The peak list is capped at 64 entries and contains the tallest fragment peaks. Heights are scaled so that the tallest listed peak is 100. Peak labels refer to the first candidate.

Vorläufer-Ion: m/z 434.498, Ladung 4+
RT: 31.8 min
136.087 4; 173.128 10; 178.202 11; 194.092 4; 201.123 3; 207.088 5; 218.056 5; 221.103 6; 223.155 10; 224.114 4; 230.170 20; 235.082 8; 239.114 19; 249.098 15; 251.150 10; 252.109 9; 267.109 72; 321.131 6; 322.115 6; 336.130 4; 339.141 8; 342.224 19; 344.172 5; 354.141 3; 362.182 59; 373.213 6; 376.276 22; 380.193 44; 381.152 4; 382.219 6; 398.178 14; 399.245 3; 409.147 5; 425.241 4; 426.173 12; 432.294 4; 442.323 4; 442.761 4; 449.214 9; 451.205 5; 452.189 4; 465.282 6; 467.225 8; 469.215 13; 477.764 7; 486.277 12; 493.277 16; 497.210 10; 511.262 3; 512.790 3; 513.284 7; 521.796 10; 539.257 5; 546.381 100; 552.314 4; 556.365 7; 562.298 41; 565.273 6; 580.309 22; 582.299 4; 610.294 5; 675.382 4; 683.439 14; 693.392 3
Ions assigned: internal LS-CO at 173.128; internal LS at 201.123; internal HL-CO at 223.155; internal NH-CO at 224.114; intact tag at 230.170; a(2)+ at 239.114; b(2)-H2O+ at 249.098; internal HL at 251.150; internal NH at 252.109; b(2)+ at 267.109; internal SNH-H2O at 321.131; internal SNH at 339.141; y(4)++ at 342.224; b(3)-H2O+ at 362.182; y(1)+ at 376.276; b(3)+ at 380.193; y(5)++ at 399.245; internal SSNH at 426.173; y(6)++ at 442.761; a(4)+ at 465.282; y(7)-NH3++ at 477.764; y(7)++ at 486.277; b(4)+ at 493.277; y(8)-H2O++ at 512.790; y(8)-NH3++ at 513.284; y(8)++ at 521.796; y(3)+ at 546.381; a(5)+ at 552.314; b(5)-H2O+ at 562.298; b(5)+ at 580.309; b(6)-H2O+ at 675.382; y(4)+ at 683.439; b(6)+ at 693.392
Call: HELLSLASSNHLGK(+229.16), 0.99
Mods: a TMT 6/10/11-plex tag on K14 | Calculated monoisotopic mass: 1733.9627 Da | Matched intensity: 76% | Species: Mus musculus | Residues whose order the peaks leave open: H1-E2, L12-G13

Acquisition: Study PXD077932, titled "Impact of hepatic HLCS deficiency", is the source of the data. The biological source of the sample is Mus musculus. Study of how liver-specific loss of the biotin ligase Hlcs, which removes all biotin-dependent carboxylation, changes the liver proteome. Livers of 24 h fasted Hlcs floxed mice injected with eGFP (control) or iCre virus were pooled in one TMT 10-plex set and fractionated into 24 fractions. The sample: run type: fraction series; material: liver; genotype: Hlcs floxed; time: 24 h fasted; tmt mix: eGFP-injected control and iCre-injected Hlcs liver knockout; fraction: 2. Digestion was done with trypsin. Mass spectrometer Orbitrap Fusion Lumos, fragmentation HCD.